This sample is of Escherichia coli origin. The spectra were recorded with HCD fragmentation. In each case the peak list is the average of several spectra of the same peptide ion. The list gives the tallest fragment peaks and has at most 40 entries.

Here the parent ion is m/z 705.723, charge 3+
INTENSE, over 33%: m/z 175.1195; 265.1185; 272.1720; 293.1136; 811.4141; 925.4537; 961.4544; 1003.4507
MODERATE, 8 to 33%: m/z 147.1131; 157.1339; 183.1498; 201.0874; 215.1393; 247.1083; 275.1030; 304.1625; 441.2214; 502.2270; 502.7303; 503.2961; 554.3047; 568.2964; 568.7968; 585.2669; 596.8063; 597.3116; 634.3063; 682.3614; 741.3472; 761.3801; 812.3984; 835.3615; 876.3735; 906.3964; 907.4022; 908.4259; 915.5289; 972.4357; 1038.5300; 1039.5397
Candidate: GRIVNRINGPLNEQLHER
Match confidence: confident
Also possible: none close
Mods: none
Formula: C89H151N33O27
Monoisotopic mass: 2114.1457 Da
Share of listed intensity explained: 29%
Order not shown by the fragments: G1-N8
Identified fragments:
* 175.1195 = y1
* 304.1625 = y2
* 441.2214 = y3
* 554.3047 = y4
* 568.2964 = y9^2
* 596.8063 = y10^2
* 597.3116 = y10^2 13C
* 682.3614 = y5
* 811.4141 = y6
* 908.4259 = y7-NH3
* 925.4537 = y7
* 1038.5300 = y8
* 1039.5397 = y8 13C